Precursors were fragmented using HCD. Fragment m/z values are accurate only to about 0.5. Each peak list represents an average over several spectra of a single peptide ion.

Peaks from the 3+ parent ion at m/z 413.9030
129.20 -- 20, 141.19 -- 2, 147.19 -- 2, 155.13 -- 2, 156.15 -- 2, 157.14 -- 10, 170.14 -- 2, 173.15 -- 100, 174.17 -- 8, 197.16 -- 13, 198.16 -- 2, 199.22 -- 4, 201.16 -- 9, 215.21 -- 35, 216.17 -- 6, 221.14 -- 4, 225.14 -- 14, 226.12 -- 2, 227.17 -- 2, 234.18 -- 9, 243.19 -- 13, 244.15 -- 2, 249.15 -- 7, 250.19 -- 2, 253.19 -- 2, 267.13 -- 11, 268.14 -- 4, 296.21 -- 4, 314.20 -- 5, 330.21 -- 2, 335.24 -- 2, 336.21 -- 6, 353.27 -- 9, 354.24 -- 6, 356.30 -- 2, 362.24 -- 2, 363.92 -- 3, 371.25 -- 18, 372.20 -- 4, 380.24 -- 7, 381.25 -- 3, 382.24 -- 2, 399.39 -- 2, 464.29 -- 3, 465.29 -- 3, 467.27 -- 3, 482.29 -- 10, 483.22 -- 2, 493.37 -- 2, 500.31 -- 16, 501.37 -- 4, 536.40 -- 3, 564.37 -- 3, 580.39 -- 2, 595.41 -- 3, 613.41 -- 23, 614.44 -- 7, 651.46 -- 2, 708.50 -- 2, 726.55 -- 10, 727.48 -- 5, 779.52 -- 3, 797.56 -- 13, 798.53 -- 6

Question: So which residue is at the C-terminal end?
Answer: It is lysine (K).

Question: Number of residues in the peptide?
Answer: Residue count: 11.

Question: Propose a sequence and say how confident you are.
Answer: SIELALIEHSK, probability 99%

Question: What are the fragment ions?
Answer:
y1	147.19
y2	234.18
y3	371.25
y4	500.31
y5	613.41
y6	726.55
y6^2	363.92
y6^3	243.19
y7	797.56
b2	201.16
b3	330.21
b6^2	314.20
y1-18	129.20
y3-18	353.27
y4-18	482.29
y5-18	595.41
y7-18	779.52
a2	173.15
y3 isotope	372.20
y4-18 isotope	483.22
y4 isotope	501.37
y5 isotope	614.44
y6 isotope	727.48
y7 isotope	798.53

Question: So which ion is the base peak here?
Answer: Peak at m/z 173.15, assigned a2: the first 2 residues (SI), charge 1+, minus CO.